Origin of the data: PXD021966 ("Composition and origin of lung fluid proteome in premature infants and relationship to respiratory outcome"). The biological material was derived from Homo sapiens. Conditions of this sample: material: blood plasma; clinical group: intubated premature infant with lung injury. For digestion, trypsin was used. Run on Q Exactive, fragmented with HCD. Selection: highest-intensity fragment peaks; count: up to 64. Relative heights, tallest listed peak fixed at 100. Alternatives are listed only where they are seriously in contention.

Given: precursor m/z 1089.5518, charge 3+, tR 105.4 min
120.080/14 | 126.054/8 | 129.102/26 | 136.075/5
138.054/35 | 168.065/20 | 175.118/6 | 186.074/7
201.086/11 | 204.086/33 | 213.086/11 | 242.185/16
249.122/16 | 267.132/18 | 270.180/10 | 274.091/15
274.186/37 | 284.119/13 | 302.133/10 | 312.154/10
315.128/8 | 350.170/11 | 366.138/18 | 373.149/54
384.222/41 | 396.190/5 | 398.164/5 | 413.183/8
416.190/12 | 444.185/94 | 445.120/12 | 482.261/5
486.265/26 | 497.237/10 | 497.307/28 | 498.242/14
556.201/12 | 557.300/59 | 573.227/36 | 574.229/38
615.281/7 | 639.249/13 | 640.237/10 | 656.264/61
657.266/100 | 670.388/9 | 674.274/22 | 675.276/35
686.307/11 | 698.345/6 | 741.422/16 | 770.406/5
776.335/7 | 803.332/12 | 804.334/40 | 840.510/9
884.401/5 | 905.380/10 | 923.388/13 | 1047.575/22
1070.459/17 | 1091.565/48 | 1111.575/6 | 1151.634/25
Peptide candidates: {"[Carbamidomethyl]-VINLPLDSMAAPWETGDTFPDVVAIAPDVR": "40%"}
Neutral mass: 3265.634 Da
Assigned peaks: 557.300 (y5) | 384.222 (b3) | 274.186 (y2) | 497.307 (b4) | 129.102 (a1) | 486.265 (y4) | 1151.634 (y11) | 242.185 (a2) | 741.422 (y7) | 120.080 (imm(F)) | 270.180 (b2) | 312.154 (internal PDV) | 670.388 (y6) | 413.183 (internal PWE) | 615.281 (internal PLDSMA) | 175.118 (y1) | 1111.575 (b10) | 482.261 (internal PDVVA)